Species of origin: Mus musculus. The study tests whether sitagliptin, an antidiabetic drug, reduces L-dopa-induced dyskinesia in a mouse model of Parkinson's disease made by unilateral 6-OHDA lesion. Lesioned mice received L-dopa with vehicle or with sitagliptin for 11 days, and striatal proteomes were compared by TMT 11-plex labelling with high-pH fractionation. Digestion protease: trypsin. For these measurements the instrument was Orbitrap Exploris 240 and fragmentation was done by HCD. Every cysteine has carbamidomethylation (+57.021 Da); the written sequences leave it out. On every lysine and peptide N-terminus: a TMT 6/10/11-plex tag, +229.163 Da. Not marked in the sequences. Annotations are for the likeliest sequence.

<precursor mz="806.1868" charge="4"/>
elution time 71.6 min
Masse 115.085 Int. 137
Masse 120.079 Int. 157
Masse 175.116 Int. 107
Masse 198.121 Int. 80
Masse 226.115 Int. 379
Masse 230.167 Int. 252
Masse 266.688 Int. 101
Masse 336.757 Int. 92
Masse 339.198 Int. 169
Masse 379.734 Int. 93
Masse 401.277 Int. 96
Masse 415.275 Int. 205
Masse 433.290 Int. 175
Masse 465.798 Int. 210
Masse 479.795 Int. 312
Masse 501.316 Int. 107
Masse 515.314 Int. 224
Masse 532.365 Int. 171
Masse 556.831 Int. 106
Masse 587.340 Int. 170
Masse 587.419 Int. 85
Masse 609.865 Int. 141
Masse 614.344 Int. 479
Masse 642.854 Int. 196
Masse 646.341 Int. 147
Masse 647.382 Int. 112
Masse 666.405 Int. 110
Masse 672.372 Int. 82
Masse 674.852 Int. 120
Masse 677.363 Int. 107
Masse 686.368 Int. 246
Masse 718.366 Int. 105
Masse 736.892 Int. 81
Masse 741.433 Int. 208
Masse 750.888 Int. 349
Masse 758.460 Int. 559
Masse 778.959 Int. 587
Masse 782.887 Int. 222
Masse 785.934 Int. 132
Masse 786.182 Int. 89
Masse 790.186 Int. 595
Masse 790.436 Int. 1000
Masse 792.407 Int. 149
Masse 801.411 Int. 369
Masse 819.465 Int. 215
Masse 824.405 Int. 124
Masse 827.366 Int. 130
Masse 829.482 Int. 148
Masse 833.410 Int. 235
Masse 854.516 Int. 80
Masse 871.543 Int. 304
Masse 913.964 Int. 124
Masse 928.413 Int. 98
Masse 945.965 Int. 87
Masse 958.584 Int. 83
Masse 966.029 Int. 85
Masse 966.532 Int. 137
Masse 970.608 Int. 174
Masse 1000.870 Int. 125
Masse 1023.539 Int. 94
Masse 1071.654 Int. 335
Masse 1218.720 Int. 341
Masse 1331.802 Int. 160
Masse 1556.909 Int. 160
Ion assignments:
imm F 120.08
y1 175.12
int. PQ-CO 198.12
int. PQ 226.12
tag ion 230.17
y2^2+ 266.69
int. PQL 339.20
y4^2+ 379.73
b3^2+ 415.28
b4^2+ 479.80
b5^2+ 515.31
y2 532.37
b1 587.42
y8^2+ 609.87
b7^2+ 646.34
y9^2+ 666.41
b8^2+ 674.85
b9^2+ 718.37
y4-NH3 741.43
y4 758.46
y11^2+ 778.96
b10^2+ 782.89
parent-CH4SO^4+ 790.19
parent-CH4SO^4+ iso1 790.44
b11-H2O^2+ 824.41
y12^2+ 829.48
b11^2+ 833.41
y5-NH3 854.52
y5 871.54
b13^2+ 945.97
b4 958.58
y15^2+ 966.03
y15^2+ iso1 966.53
y6 970.61
y16^2+ 1023.54
y7 1071.65
y8 1218.72
y9 1331.80
y11 1556.91
What it could be:
1) KIEEAM(ox)DGSETPQLFTVLPEKR	0.99
Theoretical neutral mass: 3220.7622 Da
Mass error: -13.7 ppm
Matched intensity: 68%
Bond coverage: 18 of 21
Source protein: Splicing factor 3B subunit 2 (Sf3b2, Q3UJB0)
Position in protein: 753-774
Organism: Mus musculus